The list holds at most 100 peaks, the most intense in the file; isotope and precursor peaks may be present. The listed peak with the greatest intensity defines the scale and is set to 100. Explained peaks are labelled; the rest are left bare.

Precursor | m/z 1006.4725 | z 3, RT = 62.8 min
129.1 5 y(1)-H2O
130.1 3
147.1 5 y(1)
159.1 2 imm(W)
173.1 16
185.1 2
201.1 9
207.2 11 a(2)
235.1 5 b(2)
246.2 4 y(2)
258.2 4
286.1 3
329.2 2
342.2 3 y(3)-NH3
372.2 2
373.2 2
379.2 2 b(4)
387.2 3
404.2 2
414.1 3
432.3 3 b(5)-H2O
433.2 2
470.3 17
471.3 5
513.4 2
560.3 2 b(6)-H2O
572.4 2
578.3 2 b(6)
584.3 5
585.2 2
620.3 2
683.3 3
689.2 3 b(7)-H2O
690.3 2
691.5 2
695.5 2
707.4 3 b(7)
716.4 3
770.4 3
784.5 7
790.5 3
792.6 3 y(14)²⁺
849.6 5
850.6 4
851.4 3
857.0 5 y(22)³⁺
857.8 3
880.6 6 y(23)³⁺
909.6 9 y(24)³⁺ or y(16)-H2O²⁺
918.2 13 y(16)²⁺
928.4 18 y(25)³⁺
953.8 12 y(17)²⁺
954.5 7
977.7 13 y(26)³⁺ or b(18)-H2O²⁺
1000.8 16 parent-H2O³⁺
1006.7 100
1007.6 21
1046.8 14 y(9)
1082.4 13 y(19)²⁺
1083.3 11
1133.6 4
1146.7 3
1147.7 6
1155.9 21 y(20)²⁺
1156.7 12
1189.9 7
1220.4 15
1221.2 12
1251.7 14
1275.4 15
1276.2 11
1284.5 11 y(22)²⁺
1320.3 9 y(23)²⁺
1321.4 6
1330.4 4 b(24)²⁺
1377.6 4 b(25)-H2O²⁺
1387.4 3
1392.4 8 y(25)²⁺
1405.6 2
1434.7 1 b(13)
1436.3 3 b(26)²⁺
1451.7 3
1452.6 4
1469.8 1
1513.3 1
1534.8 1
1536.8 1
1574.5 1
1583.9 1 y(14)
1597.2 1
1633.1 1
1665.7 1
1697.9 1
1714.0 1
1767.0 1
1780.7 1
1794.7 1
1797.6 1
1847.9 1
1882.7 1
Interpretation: SFGSAQEFAWAHDSSEYAIRESN[Deamidated]SIVK (about even, 45%)

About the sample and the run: The sample was sourced from Mus musculus. Recorded for this sample: strain: TX1072 female embryonic stem cell line or derived clone; material: embryonic stem cell nuclear extract; extract: anti-FLAG immunoprecipitation, on-bead digest. Protease used: trypsin. The instrument in this experiment was Orbitrap Fusion; ions were fragmented by HCD. Fragment tolerance: 0.5 m/z.